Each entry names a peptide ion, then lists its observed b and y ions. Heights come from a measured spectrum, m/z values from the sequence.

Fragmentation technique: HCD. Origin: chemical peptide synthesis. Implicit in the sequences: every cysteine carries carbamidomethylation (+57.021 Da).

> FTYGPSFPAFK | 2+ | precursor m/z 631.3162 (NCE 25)
147.113|76 "y1"
249.123|754 "b2"
294.181|58 "y2"
365.218|30 "y3"
397.216|684 "y7++"
412.187|33 "b3"
425.727|96 "y8++"
462.271|405 "y4"
469.208|182 "b4"
507.258|548 "y9++"
557.782|102 "y10++"
566.261|3 "b5"
609.340|80 "y5"
653.293|8 "b6"
696.372|56 "y6"
793.424|740 "y7"
800.361|17 "b7"
850.446|999 "y8"
897.414|2 "b8"
968.451|11 "b9"
1013.509|897 "y9"
1114.557|89 "y10"

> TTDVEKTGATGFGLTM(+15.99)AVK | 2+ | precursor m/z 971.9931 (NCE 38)
147.113|206 "y1"
203.103|198 "b2"
246.181|166 "y2"
317.218|135 "y3"
318.130|999 "b3"
417.198|243 "b4"
464.254|100 "y4"
546.241|148 "b5"
565.301|141 "y5"
735.407|59 "y7"
775.383|149 "b7"
903.442|46 "b9"
939.497|98 "y9"
1168.603|56 "y12"
1269.651|106 "y13"

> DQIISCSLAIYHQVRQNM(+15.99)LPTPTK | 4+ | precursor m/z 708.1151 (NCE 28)
147.113|123 "y1"
244.093|999 "b2"
248.160|39 "y2"
345.213|112 "y3"
357.177|283 "b3"
470.261|42 "b4"
523.271|41 "y9++"
543.314|37 "y5"
557.293|44 "b5"
638.328|73 "b16+++"
638.340|73 "y16+++"
676.342|83 "b17+++"
705.046|48 "y18+++"
725.354|45 "b18+++"
758.389|147 "y19+++"
783.414|87 "y13++"
787.400|460 "y20+++"
803.433|39 "y7"
825.095|343 "y21+++"
862.789|62 "y22+++"
864.946|209 "y14++"
917.476|38 "y8"
921.488|215 "y15++"
956.989|323 "b16++"
957.007|323 "y16++"
1013.549|101 "y17++"
1057.065|183 "y18++"
1137.080|77 "y19++"
1180.596|243 "y20++"